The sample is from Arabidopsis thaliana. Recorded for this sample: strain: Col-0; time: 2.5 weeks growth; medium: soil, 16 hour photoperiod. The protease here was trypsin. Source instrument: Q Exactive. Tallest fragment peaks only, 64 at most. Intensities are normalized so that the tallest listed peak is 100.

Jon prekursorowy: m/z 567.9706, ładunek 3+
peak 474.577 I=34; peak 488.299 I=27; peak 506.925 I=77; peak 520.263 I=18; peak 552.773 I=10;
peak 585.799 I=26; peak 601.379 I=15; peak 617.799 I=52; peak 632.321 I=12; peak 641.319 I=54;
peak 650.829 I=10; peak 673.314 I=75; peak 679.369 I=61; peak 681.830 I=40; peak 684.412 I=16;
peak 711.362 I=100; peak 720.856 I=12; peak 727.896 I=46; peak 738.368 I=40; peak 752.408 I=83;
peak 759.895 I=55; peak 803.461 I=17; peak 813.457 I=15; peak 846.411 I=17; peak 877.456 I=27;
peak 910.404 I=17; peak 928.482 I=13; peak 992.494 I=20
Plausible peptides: {"LLIQNQDEM[+15.9949]IK[+57.0215]AGR": "75%", "something else": "25%"}
Precursor neutral mass: 1700.890 Da
Interpreted peaks: 488.299 y4, 585.799 y10-CH4SO++, 601.379 y5, 617.799 y10++, 673.314 y11-NH3++, 681.830 y11++, 738.368 y12++, 813.457 y7-CH4SO, 877.456 y7, 992.494 y8